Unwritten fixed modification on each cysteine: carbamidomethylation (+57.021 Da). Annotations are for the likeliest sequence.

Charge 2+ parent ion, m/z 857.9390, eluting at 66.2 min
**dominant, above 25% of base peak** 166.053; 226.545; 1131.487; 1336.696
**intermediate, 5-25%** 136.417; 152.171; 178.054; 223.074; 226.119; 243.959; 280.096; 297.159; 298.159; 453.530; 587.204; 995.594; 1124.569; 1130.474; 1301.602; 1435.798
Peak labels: 166.053: y1; 223.074: y2; 280.096: y3; 995.594: b9; 1336.696: b12; 1435.798: b13
Candidate sequences:
#1 VLLVRPETSPEDVGGM[+15.9949], 90%
PTMs: oxidation on M16
Mass error: +1.6 ppm
Bond coverage: 5 of 15
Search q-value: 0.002
Protein match: Pyruvate, phosphate dikinase (SAMN02745226_00613, A0A1M7S7Q3)
Residues: 429-444
Taxon: Fervidobacterium gondwanense
Neutral mass: 1713.863 Da
Termini: one end was not made by the enzyme
Order not fixed by the main ion series: V1-S9, P10-D12

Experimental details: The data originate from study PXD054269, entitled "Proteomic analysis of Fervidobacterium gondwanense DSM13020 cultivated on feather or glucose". Taxonomy: Fervidobacterium gondwanense DSM 13020. Sample details: strain: DSM 13020; genome: CP126501. The peptides come from proteins digested with trypsin. MS used: Orbitrap Exploris 480.